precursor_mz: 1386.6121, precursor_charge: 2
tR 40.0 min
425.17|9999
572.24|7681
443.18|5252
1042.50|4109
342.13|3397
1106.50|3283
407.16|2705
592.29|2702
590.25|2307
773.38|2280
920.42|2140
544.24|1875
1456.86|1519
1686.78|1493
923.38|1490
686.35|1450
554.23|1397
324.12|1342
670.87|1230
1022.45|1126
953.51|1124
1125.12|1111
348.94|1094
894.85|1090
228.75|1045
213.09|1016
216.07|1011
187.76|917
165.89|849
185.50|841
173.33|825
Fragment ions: y6 686.35 | y7 773.38 | y8 920.42 | y9 1106.50 | b2 213.09 | b3 342.13 | b4 443.18 | b5 590.25 | b8 923.38 | b9 1022.45 | y9-CH4SO 1042.50 | y15-CH4SO 1686.78 | b3-H2O 324.12 | b4-H2O 425.17 | b5-H2O 572.24
Interpretation: (+26.02)-EGETFFEGVSENSQVWM(+15.99)SHSDSIK
Posterior probability: 35%
Alternatives: something unlisted (65%)
Measured neutral mass: 2771.210 Da

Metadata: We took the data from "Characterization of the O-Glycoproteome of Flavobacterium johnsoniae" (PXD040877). Source organism: Flavobacterium johnsoniae UW101. Conditions of this sample: strain: UW101; extract: SDS-PAGE gel bands, trypsin digest. The proteins had been digested by trypsin. Run on Orbitrap Fusion Lumos.